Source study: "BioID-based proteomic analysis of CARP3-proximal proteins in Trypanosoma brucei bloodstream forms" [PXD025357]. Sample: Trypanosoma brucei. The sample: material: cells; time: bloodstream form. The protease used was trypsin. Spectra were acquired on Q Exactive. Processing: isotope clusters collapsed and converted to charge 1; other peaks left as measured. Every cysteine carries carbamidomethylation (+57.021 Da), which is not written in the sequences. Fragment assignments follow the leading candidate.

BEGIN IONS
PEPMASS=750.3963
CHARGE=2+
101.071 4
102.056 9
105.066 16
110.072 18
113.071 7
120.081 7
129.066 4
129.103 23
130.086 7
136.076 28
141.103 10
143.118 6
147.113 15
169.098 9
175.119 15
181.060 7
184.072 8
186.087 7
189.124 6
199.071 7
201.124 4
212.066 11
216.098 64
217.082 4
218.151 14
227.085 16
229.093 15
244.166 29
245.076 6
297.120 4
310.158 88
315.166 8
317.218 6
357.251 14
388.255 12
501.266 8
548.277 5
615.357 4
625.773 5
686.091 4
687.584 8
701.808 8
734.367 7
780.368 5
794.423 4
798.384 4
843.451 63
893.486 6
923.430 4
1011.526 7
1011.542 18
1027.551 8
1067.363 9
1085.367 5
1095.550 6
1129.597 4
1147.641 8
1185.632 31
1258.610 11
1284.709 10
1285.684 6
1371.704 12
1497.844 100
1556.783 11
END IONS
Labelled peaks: 147.113 = y1; 218.151 = y2; 317.218 = y3; 388.255 = y4; 1027.551 = y8; 1185.632 = y10; 1284.709 = y11; 216.098 = b2; 315.166 = b3; 129.103 = y1-18; 130.086 = y1-17; 201.124 = y2-17; 199.071 = b2-17; 101.071 = Q immonium
Candidate: SQVGTDAK[Biotin]VAVAK 0.90
Mods: biotinylation on K8
Monoisotopic mass: 1498.7814 Da
Mass error: -2.2 ppm
Backbone bonds with an ion: 7 of 12
Taxon: Trypanosoma brucei
Neutral mass: 1498.778 Da
Order taken from the database: S1-Q2, G4-T5, D6-V9